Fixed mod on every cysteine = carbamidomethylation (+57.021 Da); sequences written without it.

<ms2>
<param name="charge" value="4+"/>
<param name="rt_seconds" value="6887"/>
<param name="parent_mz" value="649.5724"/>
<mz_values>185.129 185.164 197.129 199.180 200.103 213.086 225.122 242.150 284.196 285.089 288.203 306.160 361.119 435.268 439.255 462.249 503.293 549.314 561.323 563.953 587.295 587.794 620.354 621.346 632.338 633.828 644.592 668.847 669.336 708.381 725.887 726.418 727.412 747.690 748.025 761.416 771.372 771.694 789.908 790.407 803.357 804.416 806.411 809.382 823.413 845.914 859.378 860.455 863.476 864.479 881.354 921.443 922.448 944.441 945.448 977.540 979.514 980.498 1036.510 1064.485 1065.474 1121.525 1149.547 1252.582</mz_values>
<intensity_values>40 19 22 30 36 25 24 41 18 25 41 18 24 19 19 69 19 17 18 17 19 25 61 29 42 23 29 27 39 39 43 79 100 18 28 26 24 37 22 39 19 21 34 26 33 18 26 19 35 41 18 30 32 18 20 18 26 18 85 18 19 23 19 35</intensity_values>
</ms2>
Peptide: AVLAIEDDRFYEHGGVDFVGVMR (secure)
Chemical formula: C116H175N31O35S
Theoretical neutral mass: 2594.2588 Da
Intensity explained: 24%
Source protein: Penicillin-binding protein 1A (mrcA, Q1LI80)
Protein positions: 98-120
Organism: Cupriavidus metallidurans
Interpreted peaks:
284.196 b3
306.160 y2
462.249 y4
561.323 y5
587.295 y11(2+)
587.794 y11(2+) iso1
708.381 y6
747.690 y19(3+)
748.025 y19(3+) iso1
771.372 y20(3+)
823.413 y7
944.441 b17(2+)
979.514 y9
1036.510 y10
1064.485 y18(2+)

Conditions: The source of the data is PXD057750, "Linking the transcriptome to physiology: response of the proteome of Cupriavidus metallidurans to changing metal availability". Organism of origin: Cupriavidus metallidurans CH34. Digestion was done with trypsin. Instrument: Orbitrap Exploris 480, HCD.